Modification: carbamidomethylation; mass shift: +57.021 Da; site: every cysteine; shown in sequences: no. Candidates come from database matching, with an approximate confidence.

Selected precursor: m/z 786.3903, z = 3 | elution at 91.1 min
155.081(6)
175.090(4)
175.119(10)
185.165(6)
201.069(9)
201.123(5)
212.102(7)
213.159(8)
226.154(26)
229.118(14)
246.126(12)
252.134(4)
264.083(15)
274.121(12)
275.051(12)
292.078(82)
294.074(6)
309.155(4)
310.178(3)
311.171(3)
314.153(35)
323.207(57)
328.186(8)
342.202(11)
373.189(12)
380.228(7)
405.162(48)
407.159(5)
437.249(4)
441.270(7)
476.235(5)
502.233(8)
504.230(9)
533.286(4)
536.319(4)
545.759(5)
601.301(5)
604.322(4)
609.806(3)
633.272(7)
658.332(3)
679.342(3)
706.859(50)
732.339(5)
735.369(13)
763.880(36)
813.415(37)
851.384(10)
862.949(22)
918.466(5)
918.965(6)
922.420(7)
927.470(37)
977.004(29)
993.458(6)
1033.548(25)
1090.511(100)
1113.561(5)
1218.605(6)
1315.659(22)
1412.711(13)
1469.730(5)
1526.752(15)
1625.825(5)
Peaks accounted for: 175.119 (y1) | 533.286 (y4) | 604.322 (y5) | 851.384 (y7) | 922.420 (y8) | 993.458 (y9) | 1090.511 (y10) | 545.759 (y10 2+) | 1218.605 (y11) | 609.806 (y11 2+) | 1315.659 (y12) | 658.332 (y12 2+) | 1412.711 (y13) | 706.859 (y13 2+) | 1469.730 (y14) | 735.369 (y14 2+) | 1526.752 (y15) | 763.880 (y15 2+) | 1625.825 (y16) | 813.415 (y16 2+) | 862.949 (y17 2+) | 927.470 (y18 2+) | 977.004 (y19 2+) | 1033.548 (y20 2+) | 1113.561 (y21 2+) | 292.078 (b2) | 405.162 (b3) | 504.230 (b4) | 633.272 (b5) | 732.339 (b6) | 918.466 (y18-H2O 2+) | 918.965 (y18-NH3 2+) | 264.083 (a2) | 476.235 (a4) | 155.081 (GP internal) | 185.165 (LV-CO internal) | 201.123 (VE-CO internal) | 212.102 (GGP internal) | 213.159 (LV internal) | 226.154 (PK internal) | 229.118 (VE internal) | 246.126 (CL-CO internal) | 252.134 (GPP internal) | 274.121 (CL internal) | 309.155 (GGPP internal) | 310.178 (VEV-H2O internal) | 311.171 (VGGP internal) | 323.207 (PPK internal) | 328.186 (VEV internal) | 342.202 (LVE internal) | 373.189 (CLV internal) | 380.228 (GPPK internal) | 441.270 (LVEV internal) | 502.233 (CLVE internal)
Likeliest peptide: MCLVEVVGGPPKPAASCAMQVR
Estimated confidence: 0.99
Next best: none
Mods: only the fixed ones
Error: -1.4 ppm
Protein match: NADH-quinone oxidoreductase (nuoG, Q5LPS5)
Organism: Ruegeria pomeroyi
Measured neutral mass: 2356.149 Da
Residues whose order the peaks leave open: S16-C17, M19-V21

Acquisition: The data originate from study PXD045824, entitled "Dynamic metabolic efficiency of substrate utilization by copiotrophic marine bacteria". The study covers Alteromonas macleodii and Ruegeria pomeroyi DSS-3. The sample: strain: DSS-3; material: cells; medium: acetate. Protein cleavage by trypsin. Mass spectrometer: Orbitrap Fusion.